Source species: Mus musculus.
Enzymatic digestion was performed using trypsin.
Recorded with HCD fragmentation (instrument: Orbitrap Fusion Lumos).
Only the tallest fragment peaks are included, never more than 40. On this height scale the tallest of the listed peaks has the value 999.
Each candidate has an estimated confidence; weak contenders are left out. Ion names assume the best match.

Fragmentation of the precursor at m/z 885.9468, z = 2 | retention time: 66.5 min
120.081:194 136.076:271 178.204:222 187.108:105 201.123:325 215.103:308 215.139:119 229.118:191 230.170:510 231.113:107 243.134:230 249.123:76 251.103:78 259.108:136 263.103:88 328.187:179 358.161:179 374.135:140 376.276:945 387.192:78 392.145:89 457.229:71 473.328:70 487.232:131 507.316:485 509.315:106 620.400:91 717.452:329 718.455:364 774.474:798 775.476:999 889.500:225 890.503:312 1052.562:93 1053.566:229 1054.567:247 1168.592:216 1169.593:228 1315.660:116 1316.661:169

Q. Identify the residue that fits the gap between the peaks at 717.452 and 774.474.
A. They sit 57.022 apart, and that matches glycine (G) (residue mass 57.021).

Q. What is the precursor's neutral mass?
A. 1769.879 Da, from (m/z − 1.00728) × 2.

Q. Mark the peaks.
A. 376.276 [y_1], 507.316 [y_2], 620.400 [y_3], 717.452 [y_4], 774.474 [y_5], 889.500 [y_6], 1052.562 [y_7], 215.103 [b_2], 328.187 [b_3], 457.229 [b_4], 187.108 [a_2], 201.123 [int(DI-CO)], 215.139 [int(IE-CO)], 229.118 [int(DI)], 243.134 [int(IE)], 263.103 [int(FD)], 358.161 [int(DIE)], 374.135 [int(EFD-H2O)], 392.145 [int(EFD)], 120.081 [imm(F)], 136.076 [imm(Y)], 230.170 [whole tag]

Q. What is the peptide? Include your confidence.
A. VDIEFDYDGPLMK[TMT6plex] 0.99

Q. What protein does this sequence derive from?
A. 4-aminobutyrate aminotransferase, mitochondrial (Abat, P61922), residues 35 to 47.

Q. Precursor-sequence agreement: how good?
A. m/z calculated: 885.9447. Resulting error: +2.4 ppm.